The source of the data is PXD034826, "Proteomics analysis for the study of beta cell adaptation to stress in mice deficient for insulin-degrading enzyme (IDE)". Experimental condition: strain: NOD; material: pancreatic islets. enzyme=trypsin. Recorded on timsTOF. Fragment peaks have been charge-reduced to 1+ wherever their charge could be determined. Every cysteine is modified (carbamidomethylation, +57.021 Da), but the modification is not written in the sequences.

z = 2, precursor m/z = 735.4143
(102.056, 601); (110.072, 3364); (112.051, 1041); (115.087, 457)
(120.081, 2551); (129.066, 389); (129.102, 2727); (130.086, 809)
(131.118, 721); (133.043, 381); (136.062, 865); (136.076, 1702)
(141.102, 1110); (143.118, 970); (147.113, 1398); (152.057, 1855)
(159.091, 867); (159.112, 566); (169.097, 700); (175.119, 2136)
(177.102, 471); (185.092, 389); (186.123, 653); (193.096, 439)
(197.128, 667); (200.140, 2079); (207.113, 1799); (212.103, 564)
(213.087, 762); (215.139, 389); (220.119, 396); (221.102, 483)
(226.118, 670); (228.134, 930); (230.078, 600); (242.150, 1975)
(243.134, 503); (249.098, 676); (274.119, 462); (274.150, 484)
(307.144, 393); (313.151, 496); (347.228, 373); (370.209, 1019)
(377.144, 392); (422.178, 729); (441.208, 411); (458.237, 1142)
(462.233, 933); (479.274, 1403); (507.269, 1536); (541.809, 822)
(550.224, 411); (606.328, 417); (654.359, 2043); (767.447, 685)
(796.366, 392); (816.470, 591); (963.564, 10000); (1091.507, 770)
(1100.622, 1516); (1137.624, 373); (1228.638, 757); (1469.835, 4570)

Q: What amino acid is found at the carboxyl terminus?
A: Arginine [R].

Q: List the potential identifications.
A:
#1 LQQHPVLPVPGER, firm

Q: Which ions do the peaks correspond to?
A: 102.056 = imm E | 110.072 = imm H | 175.119 = y1 | 242.150 = b2 | 370.209 = b3 | 441.208 = y4-NH3 | 458.237 = y4 | 479.274 = a4 | 507.269 = b4 | 541.809 = y10-H2O 2+ | 606.328 = y11-NH3 2+ | 654.359 = y6 | 767.447 = y7 | 816.470 = b7 | 963.564 = y9 | 1100.622 = y10

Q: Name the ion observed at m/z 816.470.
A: m/z 816.470 represents b7, namely the first 7 residues (LQQHPVL), charge 1+.

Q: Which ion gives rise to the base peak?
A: m/z: 963.564 | Ion: y9 | Description: the last 9 residues (PVLPVPGER), charge 1+

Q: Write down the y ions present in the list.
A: y1, y4, y6, y7, y9 and y10.

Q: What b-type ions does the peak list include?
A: b2, b3, b4 and b7.